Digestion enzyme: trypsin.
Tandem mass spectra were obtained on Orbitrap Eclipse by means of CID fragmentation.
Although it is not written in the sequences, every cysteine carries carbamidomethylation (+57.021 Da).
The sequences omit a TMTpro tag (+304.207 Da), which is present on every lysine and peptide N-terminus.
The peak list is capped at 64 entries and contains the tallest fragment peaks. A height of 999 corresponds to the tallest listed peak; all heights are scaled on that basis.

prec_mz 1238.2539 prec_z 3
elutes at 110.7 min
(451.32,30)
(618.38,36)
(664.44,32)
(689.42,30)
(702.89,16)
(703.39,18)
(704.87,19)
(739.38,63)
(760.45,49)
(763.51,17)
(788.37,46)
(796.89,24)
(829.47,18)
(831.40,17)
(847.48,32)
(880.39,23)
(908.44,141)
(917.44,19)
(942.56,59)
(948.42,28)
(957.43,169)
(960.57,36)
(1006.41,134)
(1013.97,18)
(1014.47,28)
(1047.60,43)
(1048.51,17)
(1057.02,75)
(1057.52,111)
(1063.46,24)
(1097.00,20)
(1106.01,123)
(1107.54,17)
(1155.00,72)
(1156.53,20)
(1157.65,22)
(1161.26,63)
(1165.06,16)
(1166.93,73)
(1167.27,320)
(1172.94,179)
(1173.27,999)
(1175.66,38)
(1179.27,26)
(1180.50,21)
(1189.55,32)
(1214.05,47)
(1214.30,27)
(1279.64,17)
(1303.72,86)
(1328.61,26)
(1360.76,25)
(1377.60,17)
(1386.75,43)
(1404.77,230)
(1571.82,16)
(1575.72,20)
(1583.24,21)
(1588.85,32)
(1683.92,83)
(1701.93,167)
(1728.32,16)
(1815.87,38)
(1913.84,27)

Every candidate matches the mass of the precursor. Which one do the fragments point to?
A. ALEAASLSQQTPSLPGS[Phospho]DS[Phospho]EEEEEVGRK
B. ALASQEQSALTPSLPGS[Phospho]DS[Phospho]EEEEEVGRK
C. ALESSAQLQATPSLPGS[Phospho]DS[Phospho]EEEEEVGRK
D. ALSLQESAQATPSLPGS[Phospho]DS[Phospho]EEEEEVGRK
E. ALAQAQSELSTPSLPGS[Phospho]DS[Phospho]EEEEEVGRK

The answer is A, ALEAASLSQQTPSLPGS[Phospho]DS[Phospho]EEEEEVGRK. Matched b and y fragment ions: 19 for A, 12 for B, 13 for C, 12 for D and 12 for E.

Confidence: 99%
Peak identities: 451.32 [y1 +K] | 664.44 [y3 +GR] | 763.51 [y4 +V] | 704.87 [y9++] | 1575.72 [y10 +S[Phospho]] | 788.37 [y10++] | 1006.41 [y14++] | 1155.00 [y17++ +PSL] | 618.38 [b3 +ALE] | 689.42 [b4 +A] | 760.45 [b5 +A] | 847.48 [b6 +S] | 960.57 [b7 +L] | 1047.60 [b8 +S] | 1175.66 [b9 +Q] | 1303.72 [b10 +Q] | 1404.77 [b11 +T] | 1588.85 [b13 +PS] | 1701.93 [b14 +L] | 739.38 [y10-H3PO4++] | 796.89 [y11-H3PO4++] | 880.39 [y12-H3PO4++] | 1913.84 [y14-H3PO4] | 957.43 [y14-H3PO4++] | 1013.97 [y15-H3PO4++] | 1106.01 [y17-H3PO4++] | 1156.53 [y18-H3PO4++] | 829.47 [b6-H2O] | 942.56 [b7-H2O] | 1157.65 [b9-H2O] | 1386.75 [b11-H2O] | 1571.82 [b13-NH3] | 1683.92 [b14-H2O] | 1014.47 [y15-H3PO4++ isotope]